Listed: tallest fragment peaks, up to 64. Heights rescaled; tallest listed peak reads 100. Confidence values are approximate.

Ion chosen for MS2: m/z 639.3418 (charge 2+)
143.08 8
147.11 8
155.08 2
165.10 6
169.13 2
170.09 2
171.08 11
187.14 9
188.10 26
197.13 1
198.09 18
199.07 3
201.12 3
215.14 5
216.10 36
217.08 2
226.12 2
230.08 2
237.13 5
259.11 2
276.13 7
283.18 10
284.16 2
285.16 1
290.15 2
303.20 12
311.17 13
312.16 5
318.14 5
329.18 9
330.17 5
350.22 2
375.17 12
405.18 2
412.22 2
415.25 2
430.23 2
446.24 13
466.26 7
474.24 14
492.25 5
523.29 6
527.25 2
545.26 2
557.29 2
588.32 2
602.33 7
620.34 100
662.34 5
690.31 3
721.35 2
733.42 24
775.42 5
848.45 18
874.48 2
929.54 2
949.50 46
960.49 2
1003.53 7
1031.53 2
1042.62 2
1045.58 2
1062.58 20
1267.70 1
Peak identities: 147.11 (y1 +K); 303.20 (y3 +GV); 466.26 (y4 +Y); 523.29 (y5 +G); 620.34 (y6 +P); 733.42 (y7 +I); 848.45 (y8 +D); 949.50 (y9 +T); 1062.58 (y10 +L); 216.10 (b2 +NT); 329.18 (b3 +L); 430.23 (b4 +T); 545.26 (b5 +D); 198.09 (b2-H2O); 199.07 (b2-NH3); 311.17 (b3-H2O); 312.16 (b3-NH3); 412.22 (b4-H2O); 527.25 (b5-H2O); 188.10 (a2); 155.08 (internal-PG); 187.14 (internal-TL-CO); 197.13 (internal-TL-H2O); 215.14 (internal-TL); 217.08 (internal-TD); 318.14 (internal-PGY); 330.17 (internal-LTD); 375.17 (internal-PGYG); 474.24 (internal-PGYGV)
First choice: NTLTDIPGYGVK
Estimated confidence: 99%
Also possible: -
Mass error: +2.1 ppm | Intensity explained: 76% | Bond coverage: 9 of 11 | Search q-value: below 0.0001 | Taxon: Bdellovibrio bacteriovorus | Precursor neutral mass: 1276.669 Da
Looks chimeric with: FQEVIADTIDK (2+), giving 276.13 (b2); 405.18 (b3); 662.34 (y6); 775.42 (y7); 1003.53 (y9)

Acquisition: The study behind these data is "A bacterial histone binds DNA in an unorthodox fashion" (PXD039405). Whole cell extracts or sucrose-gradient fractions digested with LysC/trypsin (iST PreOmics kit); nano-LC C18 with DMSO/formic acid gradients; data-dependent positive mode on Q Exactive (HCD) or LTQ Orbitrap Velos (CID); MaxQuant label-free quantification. Cleaved with trypsin. Fragmentation = HCD.